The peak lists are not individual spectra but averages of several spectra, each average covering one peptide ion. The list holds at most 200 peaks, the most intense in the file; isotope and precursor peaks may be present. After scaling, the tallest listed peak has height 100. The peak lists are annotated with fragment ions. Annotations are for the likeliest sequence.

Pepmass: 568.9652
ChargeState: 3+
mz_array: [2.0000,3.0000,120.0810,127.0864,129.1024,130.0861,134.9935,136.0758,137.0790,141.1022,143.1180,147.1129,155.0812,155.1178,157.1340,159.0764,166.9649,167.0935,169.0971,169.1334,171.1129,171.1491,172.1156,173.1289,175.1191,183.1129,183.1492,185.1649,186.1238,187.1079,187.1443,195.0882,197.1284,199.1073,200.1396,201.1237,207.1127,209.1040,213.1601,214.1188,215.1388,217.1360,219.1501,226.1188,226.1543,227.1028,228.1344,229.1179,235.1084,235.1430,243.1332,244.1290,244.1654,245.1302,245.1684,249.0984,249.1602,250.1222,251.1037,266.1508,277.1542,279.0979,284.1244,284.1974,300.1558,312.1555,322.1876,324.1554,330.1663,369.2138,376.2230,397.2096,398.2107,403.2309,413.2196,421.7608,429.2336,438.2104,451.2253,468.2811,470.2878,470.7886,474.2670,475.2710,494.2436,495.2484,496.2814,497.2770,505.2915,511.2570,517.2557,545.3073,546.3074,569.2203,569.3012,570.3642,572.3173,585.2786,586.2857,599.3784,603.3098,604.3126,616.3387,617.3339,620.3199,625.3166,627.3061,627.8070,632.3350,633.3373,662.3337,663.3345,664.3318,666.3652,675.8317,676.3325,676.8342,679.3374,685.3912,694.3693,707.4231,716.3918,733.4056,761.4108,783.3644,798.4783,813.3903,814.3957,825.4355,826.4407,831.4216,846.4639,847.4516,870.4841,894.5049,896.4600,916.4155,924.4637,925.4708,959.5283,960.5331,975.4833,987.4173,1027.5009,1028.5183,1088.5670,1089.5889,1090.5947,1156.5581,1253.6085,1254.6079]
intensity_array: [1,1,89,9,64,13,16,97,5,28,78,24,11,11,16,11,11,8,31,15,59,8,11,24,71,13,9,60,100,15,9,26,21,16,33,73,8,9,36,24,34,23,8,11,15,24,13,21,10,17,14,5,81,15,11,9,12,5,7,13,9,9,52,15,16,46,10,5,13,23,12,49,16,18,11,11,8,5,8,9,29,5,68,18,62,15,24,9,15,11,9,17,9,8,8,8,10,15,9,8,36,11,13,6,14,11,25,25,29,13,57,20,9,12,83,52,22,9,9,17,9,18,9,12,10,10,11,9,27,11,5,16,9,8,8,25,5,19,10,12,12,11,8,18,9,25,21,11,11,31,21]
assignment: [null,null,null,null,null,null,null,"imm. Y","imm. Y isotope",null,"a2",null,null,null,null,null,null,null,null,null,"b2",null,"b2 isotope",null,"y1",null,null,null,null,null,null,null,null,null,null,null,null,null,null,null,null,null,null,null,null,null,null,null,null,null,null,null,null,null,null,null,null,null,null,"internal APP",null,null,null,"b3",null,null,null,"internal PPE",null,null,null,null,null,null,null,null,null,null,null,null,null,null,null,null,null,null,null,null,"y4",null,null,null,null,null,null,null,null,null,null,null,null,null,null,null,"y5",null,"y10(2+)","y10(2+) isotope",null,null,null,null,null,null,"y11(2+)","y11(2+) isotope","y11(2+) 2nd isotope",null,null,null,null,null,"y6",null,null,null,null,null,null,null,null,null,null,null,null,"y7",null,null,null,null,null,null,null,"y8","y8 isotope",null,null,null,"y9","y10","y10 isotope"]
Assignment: VAIAPPEMYIDMAKR [confident, 99%]
Modifications: none | Elemental formula: C76H125N19O21S2 | Calculated mass: 1703.8739 Da | Stretches of unproven order: V1-A2, M12-K14

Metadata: Species sampled: Escherichia coli. Fragmentation: HCD.